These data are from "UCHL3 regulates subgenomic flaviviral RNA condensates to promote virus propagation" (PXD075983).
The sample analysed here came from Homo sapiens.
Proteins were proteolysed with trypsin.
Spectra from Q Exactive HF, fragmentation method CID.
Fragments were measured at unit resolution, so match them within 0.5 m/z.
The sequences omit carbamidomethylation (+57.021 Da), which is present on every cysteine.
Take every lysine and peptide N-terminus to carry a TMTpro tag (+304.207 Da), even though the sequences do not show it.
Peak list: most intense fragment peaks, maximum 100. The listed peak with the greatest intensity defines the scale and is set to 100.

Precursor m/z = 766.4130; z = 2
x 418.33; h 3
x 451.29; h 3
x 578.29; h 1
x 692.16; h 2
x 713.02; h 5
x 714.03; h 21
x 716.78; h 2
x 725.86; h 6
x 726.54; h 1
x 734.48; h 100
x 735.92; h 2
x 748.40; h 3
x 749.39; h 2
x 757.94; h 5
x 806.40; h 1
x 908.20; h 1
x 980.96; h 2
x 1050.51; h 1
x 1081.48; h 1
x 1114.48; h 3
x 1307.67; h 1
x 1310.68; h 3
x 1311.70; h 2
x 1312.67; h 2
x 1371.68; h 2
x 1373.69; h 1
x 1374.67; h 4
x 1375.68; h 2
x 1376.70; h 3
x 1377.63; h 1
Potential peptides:
  LCNNM(+15.99)QK [90%]
PTMs: oxidation on M5
Molecular formula: C51[13C]14H112N14[15N]4O19S2
Precursor error: -1.9 ppm
Intensity explained: 6%
Backbone bonds with an ion: 4 of 6
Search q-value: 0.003
Organism: Homo sapiens
Observed mass: 1530.811 Da
Peak identities: 418.33: b1 | 451.29: y1 | 578.29: b2 | 806.40: b4 | 1081.48: b6 | 1114.48: y6